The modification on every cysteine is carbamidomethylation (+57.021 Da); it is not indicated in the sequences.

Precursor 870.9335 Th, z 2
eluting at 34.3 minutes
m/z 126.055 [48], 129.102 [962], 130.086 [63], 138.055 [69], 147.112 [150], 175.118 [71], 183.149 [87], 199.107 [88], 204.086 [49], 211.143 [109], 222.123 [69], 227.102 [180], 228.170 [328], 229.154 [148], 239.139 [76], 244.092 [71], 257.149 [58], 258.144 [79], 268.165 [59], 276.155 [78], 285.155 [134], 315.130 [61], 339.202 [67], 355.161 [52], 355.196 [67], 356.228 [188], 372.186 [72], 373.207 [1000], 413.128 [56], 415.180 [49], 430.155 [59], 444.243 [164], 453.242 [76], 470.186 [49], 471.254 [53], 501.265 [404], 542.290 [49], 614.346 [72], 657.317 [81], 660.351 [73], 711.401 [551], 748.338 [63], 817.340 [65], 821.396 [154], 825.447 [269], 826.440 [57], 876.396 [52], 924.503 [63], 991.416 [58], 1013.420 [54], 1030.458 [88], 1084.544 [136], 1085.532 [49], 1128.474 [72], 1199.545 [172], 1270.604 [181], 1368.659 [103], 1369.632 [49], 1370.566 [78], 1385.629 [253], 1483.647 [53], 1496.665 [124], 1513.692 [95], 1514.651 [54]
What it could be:
  VKQDAN[+0.9840]CVNPLGAPEK, confident, 99%
Mods: deamidation on N6; Elemental formula: C73H121N21O26S; Calculated mass: 1739.8512 Da; Precursor error: +0.7 ppm; Protein: Receptor-type tyrosine-protein phosphatase C (PTPRC, P08575); Position in protein: 1255-1270; Neutral mass: 1739.852 Da
Assigned peaks: 373.207 (y(3)), 129.102 (y(1)-H2O), 711.401 (y(7)), 501.265 (y(5)), 228.170 (b(2)), 825.447 (y(8)), 1385.629 (y(13)), 356.228 (b(3)), 1270.604 (y(12)), 227.102 (int. PE), 444.243 (y(4)), 821.396 (y(15) 2+), 147.112 (y(1)), 1084.544 (y(10)), 1496.665 (y(14)-NH3), 211.143 (b(2)-NH3), 1368.659 (b(13)), 1513.692 (y(14)), 199.107 (int. PE-CO), 1030.458 (b(9)), 657.317 (b(6)), 258.144 (y(2)-H2O), 276.155 (y(2)), 453.242 (b(4)-H2O), 614.346 (y(6)), 372.186 (int. KQD), 244.092 (int. QD), 339.202 (b(3)-NH3), 355.196 (y(3)-H2O), 748.338 (y(14)-H2O 2+), 130.086 (y(1)-NH3), 315.130 (int. QDA), 430.155 (int. QDAN[+0.9840]), 268.165 (int. PLG), 471.254 (b(4)), 355.161 (int. GAPE), 542.290 (b(5))

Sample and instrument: The sample material stems from Homo sapiens. Sample details: clinical group: histologically normal; time: adult; material: B cells; extract: basic reversed-phase peptide fractionation; method: basic reversed-phase fractionation, LTQ Orbitrap Elite; fraction: 21. Digest: trypsin. Acquired with HCD fragmentation.